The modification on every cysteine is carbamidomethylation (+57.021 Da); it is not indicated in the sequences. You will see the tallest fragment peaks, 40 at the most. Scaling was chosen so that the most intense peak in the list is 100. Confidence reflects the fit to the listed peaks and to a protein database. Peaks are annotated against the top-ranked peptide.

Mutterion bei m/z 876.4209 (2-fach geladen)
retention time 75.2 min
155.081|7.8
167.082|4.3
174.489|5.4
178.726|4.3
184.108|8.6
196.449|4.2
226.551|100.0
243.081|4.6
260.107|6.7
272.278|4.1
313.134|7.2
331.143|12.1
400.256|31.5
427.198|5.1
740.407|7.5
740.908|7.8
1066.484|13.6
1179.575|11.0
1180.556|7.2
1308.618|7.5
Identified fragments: 400.256: y4, 1066.484: y9, 1179.575: y10 +I, 1308.618: y11 +E, 260.107: b2 +QM, 331.143: b3 +A, 243.081: b2-NH3, 313.134: b3-H2O, 427.198: b4-NH3
Peptide: QMALEICEETFPGVK
Estimated probability: 90%
Mods: only the fixed ones | Molecular formula: C76H122N18O25S2 | Error: +0.1 ppm | Bond coverage: 6 of 14 | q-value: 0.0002 | Source protein: XPG-I domain-containing protein (FOMPIDRAFT_1059005, S8FXY2)

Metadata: organism=Fomitopsis pinicola. Protein cleavage by trypsin. The measurements were made on Orbitrap Exploris 480.